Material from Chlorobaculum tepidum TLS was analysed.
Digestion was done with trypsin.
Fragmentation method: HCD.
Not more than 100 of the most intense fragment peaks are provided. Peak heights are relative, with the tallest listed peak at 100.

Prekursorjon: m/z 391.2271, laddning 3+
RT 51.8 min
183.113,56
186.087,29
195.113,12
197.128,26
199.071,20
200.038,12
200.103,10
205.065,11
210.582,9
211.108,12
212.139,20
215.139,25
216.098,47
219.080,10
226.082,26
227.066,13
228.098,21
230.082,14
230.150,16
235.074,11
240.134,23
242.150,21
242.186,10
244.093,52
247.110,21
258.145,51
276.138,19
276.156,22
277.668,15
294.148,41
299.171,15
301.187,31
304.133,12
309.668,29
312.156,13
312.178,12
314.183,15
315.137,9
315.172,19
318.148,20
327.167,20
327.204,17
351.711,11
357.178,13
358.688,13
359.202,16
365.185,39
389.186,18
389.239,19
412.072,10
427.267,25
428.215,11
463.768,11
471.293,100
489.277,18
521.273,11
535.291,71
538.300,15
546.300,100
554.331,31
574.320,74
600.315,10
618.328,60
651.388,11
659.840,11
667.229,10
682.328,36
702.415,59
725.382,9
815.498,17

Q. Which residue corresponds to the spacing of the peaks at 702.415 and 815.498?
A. The difference is 113.083, which corresponds to leucine or isoleucine (L/I), residue mass 113.084.

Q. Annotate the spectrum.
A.
276.156 → y2+
389.239 → y3+
574.320 → y5+
702.415 → y6+
351.711 → y6++
815.498 → y7+
357.178 → b3+
258.145 → y2-H2O+
463.768 → y8-H2O++
211.108 → b2-NH3+

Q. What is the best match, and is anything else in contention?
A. INEIKGQIEK
Reliability: 99%
Likely co-fragmented peptide: VM(+15.99)GLAM(+15.99)K [z=2] - b2+ 247.110, y2+ 294.148, b3+ 304.133, y3+ 365.185, y5+ 535.291, y6+ 682.328